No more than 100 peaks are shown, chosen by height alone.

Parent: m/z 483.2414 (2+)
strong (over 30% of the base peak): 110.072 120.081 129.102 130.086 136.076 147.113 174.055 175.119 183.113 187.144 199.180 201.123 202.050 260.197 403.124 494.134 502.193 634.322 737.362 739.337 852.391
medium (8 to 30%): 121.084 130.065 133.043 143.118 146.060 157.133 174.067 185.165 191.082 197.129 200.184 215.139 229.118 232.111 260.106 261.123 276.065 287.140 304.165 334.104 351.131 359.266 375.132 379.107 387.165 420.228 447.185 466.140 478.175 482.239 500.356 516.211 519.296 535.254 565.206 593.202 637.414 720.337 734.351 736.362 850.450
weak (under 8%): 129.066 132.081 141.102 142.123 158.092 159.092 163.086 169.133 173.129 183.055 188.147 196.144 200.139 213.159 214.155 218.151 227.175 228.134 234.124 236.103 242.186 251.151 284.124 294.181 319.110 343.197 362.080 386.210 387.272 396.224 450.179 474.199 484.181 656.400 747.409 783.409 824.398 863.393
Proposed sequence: LDW(+31.99)C(+57.02)VLK (strong)
PTMs: dioxidation on W3 and carbamidomethylation on C4 | Precursor mass error: -0.6 ppm | Matched intensity: 35% | Cleavages seen: 6 of 6 | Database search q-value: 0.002 | Residues the ladder does not order: none
Fragment assignments: y6 (852.391), y1 (147.113), y1-H2O (129.102), y5 (737.362), y1-NH3 (130.086), y2 (260.197), internal-DW(+31.99)C(+57.02) (494.134), a2 (201.123), b2 (229.118), Imm-C(cam) (133.043), y4 (519.296), y5-NH3 (720.337), y3 (359.266), internal-W(+31.99)C(+57.02)V (478.175), internal-DW(+31.99)C(+57.02)V (593.202), b3 (447.185), Imm-W (159.092), y2-H2O (242.186)

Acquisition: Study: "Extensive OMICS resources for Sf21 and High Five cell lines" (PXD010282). Species in the dataset: Spodoptera frugiperda and Trichoplusia ni. Sample conditions: strain: Sf21; material: cells; extract: tryptic peptides, high pH reversed-phase prefractionated; method: MaxQuant Andromeda peak list, HCD FTMS. Proteins were digested with trypsin. Note that fragments of known charge are reported as if singly charged.